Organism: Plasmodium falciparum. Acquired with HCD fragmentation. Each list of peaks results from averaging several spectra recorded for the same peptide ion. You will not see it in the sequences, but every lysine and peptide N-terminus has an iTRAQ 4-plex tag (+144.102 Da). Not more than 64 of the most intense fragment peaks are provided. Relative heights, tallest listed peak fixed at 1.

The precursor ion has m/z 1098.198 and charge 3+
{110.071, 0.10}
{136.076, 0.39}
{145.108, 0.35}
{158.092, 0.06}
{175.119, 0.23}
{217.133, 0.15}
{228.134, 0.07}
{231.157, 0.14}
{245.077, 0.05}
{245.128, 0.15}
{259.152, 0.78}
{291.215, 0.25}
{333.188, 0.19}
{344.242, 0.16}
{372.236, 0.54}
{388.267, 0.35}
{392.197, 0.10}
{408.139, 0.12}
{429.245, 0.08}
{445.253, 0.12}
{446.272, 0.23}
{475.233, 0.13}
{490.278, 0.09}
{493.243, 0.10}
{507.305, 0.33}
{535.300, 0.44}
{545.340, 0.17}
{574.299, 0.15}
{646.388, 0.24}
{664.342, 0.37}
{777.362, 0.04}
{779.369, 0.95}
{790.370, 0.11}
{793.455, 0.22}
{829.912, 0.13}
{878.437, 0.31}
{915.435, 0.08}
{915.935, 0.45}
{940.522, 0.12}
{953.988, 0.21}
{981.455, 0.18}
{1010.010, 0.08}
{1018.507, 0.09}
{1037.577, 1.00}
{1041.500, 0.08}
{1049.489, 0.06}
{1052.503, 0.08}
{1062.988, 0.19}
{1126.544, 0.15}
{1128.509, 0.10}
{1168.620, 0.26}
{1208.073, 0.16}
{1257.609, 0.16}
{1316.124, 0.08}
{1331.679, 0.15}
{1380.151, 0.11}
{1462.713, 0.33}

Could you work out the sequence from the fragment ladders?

Converting the precursor at m/z 1098.198 (3+) to neutral mass gives 3291.572 Da.

y ladder, read from the C-terminal end, beginning with water plus a proton (19.018):
y1 175.119: +156.101 = R
y3 333.188: +158.069 = a gap, perhaps A + S, or G + T
y4 446.272: +113.084 = L/I
y5 545.340: +99.068 = V
y6 646.388: +101.048 = T
y7 793.455: +147.067 = F
y8 940.522: +147.067 = F
y9 1037.577: +97.055 = P
y10 1168.620: +131.043 = M
y11 1331.679: +163.059 = Y
y12 1462.713: +131.034 = M
Taking the last y ion from MH+ leaves 1829.87 = a stretch that the mass alone does not identify

b ladder, starting at 1.007 for a proton, read from the N-terminus:
b1 259.152: +258.145 = N with the terminal +144.10
b2 372.236: +113.084 = L/I
b3 535.300: +163.064 = Y
b4 664.342: +129.042 = E
b5 779.369: +115.027 = D
b6 878.437: +99.068 = V
b7 1041.500: +163.063 = Y

b 1041.500 plus y 1462.713 differs from the neutral mass plus two protons by 789.37 = a stretch that the mass alone does not identify

Putting the steps together: NLYEDVY(789.37 Da)MYMPFFTVL(158.069 Da)R. This is not a full sequence. Any L could be I.

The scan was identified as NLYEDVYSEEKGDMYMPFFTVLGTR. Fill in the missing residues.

789.37: SEEK(itraq4)GD, 789.363 by calculation
158.069: GT, 158.069 by calculation
The peptide's calculated mass is 3291.571 Da.

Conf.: 99%
Labelled peaks: immonium Y (136.076), whole tag (145.108), y1-NH3 (158.092), y1 (175.119), int PF-CO (217.133), a1 (231.157), int ED (245.077), int PF (245.128), b1 (259.152), y3 (333.188), a2 (344.242), b2 (372.236), int PFF (392.197), int YED (408.139), y4-NH3 (429.245), int KGD (445.253), y4 (446.272), int PFFT (493.243), a3 (507.305), b3 (535.300), y5 (545.340), int EKGD (574.299), y6 (646.388), b4 (664.342), b5 (779.369), y7 (793.455), b11^2 (829.912), b6 (878.437), b13^2 (915.935), y8 (940.522), y15^2 (953.988), b14^2 (981.455), y16^2 (1018.507), y9 (1037.577), b7 (1041.500), b15^2 (1062.988), y18^2 (1126.544), y10 (1168.620), y19^2 (1208.073), y11 (1331.679), y12 (1462.713)